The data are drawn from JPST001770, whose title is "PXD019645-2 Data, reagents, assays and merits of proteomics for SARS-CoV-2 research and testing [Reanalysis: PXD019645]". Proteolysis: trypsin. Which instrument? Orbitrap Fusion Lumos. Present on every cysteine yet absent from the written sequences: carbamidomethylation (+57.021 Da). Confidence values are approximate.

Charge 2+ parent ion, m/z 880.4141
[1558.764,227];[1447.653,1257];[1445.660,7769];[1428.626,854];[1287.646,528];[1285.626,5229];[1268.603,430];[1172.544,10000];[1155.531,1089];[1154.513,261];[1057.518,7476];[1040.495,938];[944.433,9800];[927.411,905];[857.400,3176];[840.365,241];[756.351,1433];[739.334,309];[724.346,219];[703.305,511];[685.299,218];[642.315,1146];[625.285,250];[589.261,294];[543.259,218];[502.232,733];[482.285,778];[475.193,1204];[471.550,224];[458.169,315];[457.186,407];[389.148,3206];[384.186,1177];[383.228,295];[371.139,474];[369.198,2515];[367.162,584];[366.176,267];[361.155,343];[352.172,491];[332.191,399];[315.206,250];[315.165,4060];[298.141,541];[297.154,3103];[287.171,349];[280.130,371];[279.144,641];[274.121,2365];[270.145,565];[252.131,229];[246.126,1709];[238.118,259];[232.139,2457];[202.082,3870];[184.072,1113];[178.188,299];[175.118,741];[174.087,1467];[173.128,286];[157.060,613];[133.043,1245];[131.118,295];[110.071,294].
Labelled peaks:
ion	m/z
y1	175.118
y2	232.139
y3	369.198
y4	482.285
y5	642.315
y6	756.351
y7	857.400
y8	944.433
y9	1057.518
y10	1172.544
y11	1285.626
y12	1445.660
b2	202.082
b3	315.165
b4	475.193
b6	703.305
y3-NH3	352.172
y5-NH3	625.285
y6-NH3	739.334
y8-NH3	927.411
y9-NH3	1040.495
y11-NH3	1268.603
y12-NH3	1428.626
b2-H2O	184.072
b3-H2O	297.154
b3-NH3	298.141
b4-H2O	457.186
b4-NH3	458.169
b6-H2O	685.299
a2	174.087
a3	287.171
internal-IC-CO	246.126
internal-IC	274.121
internal-SIC	361.155
internal-CLD	389.148
internal-ICLD	502.232
Imm-H	110.071
Imm-C(cam)	133.043
Assignment: NSICLDLSTNCLHGR (firm, 99%)
Modified residues: only the fixed ones
Precursor error: -0.3 ppm
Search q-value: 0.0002
Measured neutral mass: 1758.814 Da
Residues the ladder does not order: N1-S2